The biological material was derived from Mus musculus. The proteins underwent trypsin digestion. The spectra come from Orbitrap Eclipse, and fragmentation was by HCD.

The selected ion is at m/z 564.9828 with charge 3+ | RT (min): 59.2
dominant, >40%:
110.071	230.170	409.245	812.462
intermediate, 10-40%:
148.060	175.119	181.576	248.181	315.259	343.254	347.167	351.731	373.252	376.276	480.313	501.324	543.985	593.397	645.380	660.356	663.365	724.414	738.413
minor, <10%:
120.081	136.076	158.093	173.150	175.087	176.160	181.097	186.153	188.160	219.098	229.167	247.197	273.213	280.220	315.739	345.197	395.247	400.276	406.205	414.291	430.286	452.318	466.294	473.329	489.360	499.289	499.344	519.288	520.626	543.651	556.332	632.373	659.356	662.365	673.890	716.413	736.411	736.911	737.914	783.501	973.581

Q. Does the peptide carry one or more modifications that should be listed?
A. Yes, the following: a TMT 6/10/11-plex tag on the N-terminus, a TMT 6/10/11-plex tag on K1 and oxidation on M5.

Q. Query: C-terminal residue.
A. Arginine, R.

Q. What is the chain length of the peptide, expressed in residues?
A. Residue count: 11.

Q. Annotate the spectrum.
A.
158.093 → y1-NH3
175.119 → y1
230.170 → tag ion
351.731 → b2++
406.205 → y4
409.245 → b3++
519.288 → y5
543.651 → precursor-CH4SO+++
632.373 → y6
812.462 → y8-CH4SO

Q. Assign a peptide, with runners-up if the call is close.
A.
1. (+229.16)-K(+229.16)DDPM(+15.99)LLSSGR (confidence 99%)

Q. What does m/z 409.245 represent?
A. The identity of the m/z 409.245 peak is b3++: the first 3 residues (KDD), charge 2+.

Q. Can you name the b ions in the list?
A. b2 and b3.